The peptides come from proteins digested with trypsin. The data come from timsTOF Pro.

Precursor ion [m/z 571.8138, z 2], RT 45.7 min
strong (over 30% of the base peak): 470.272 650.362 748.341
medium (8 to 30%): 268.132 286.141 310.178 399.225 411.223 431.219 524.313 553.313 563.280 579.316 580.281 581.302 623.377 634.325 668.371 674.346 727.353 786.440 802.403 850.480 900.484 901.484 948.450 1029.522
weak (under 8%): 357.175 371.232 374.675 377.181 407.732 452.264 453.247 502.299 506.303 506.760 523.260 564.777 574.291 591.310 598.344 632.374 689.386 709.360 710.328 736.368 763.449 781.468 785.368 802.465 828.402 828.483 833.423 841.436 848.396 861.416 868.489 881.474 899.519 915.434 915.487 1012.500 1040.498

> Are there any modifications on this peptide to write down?
No, nothing to report.

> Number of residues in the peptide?
The peptide has 9 residues.

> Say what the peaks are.
310.178 [y_2], 357.175 [b_3], 411.223 [y_3], 506.303 [y_4-H2O], 506.760 [y_8-NH3^2], 524.313 [y_4], 623.377 [y_5], 786.440 [y_6], 900.484 [y_7], 901.484 [y_7 iso1], 1012.500 [y_8-NH3], 1029.522 [y_8]

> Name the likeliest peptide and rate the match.
IENYVLTYK, 99%

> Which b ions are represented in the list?
b3.